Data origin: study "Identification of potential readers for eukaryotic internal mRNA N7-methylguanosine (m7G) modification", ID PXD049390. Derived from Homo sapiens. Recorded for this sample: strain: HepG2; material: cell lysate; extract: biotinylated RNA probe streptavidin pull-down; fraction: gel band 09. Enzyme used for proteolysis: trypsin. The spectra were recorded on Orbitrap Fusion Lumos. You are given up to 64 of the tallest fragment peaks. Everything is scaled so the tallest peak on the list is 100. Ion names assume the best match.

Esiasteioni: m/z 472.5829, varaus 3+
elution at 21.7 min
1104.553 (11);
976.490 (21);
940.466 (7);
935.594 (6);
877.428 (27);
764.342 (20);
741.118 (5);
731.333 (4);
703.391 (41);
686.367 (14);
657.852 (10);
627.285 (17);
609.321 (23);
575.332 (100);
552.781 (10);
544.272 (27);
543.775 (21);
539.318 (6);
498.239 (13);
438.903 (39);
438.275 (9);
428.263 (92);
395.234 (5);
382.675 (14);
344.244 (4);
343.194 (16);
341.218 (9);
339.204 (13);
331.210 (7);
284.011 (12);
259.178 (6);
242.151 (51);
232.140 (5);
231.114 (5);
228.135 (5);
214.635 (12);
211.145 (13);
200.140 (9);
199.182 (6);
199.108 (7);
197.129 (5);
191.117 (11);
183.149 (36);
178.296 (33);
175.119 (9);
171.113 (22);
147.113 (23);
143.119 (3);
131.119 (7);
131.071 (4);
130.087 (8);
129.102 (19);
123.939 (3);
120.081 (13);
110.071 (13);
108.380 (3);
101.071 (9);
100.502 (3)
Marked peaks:
y1 +K: 147.11
y4 +YGM: 498.24
y5 +E: 627.29
y6 +H: 764.34
y6^2: 382.68
y7 +L: 877.43
y8 +V: 976.49
y9 +Q: 1104.55
y9^2: 552.78
y10^2 +I: 609.32
y11^2 +P: 657.85
y11^3: 438.90
b2 +TP: 199.11
b5 +IQV: 539.32
b7^2 +LH: 395.23
y1-H2O: 129.10
y1-NH3: 130.09
y9-H2O^2: 543.78
y9-NH3^2: 544.27
a2: 171.11
int PIQ: 339.20
int IQV: 341.22
int PIQV: 438.28
imm Q: 101.07
imm H: 110.07
Candidate peptides:
1. TPIQVLHEYGMK - high, 99%
Molecular formula: C64H102N16O18S; Precursor mass error: -0.7 ppm; Explained intensity: 42%; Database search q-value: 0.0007; From protein: Interferon-inducible double-stranded RNA-dependent protein kinase activator A (PRKRA, O75569); Order not fixed by the main ion series: Y9-M11